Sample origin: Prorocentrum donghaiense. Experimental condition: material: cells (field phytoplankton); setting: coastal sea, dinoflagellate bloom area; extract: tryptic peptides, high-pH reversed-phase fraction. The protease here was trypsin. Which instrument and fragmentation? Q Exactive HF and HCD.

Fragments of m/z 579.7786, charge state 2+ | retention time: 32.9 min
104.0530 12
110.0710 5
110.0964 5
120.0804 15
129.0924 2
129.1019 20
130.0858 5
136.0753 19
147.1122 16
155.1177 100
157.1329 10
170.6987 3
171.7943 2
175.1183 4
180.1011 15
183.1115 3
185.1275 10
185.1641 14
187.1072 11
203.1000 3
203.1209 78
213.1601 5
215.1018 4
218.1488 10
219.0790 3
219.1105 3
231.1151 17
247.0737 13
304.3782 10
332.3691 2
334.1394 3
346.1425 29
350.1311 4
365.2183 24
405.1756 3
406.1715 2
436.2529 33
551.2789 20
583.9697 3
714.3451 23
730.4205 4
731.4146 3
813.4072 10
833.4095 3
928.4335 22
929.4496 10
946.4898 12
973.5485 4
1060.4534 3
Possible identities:
#1 VMDVYN[Deamidated]AFAK (prob. 99%)
PTMs: deamidation on N6
Monoisotopic mass: 1157.5427 Da
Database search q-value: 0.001
Measured neutral mass: 1157.543 Da
Assignments: 104.0530 -> imm. M; 120.0804 -> imm. F; 129.1019 -> y1-H2O; 130.0858 -> y1-NH3; 136.0753 -> imm. Y; 147.1122 -> y1; 187.1072 -> int. DV-CO; 203.1209 -> a2; 215.1018 -> int. DV; 218.1488 -> y2; 219.0790 -> int. MD-CO; 219.1105 -> int. AF; 231.1151 -> b2; 247.0737 -> int. MD; 334.1394 -> int. N[Deamidated]AF; 346.1425 -> b3; 350.1311 -> int. YN[Deamidated]A; 365.2183 -> y3; 405.1756 -> int. N[Deamidated]AFA; 436.2529 -> y4; 551.2789 -> y5; 714.3451 -> y6; 813.4072 -> y7; 928.4335 -> y8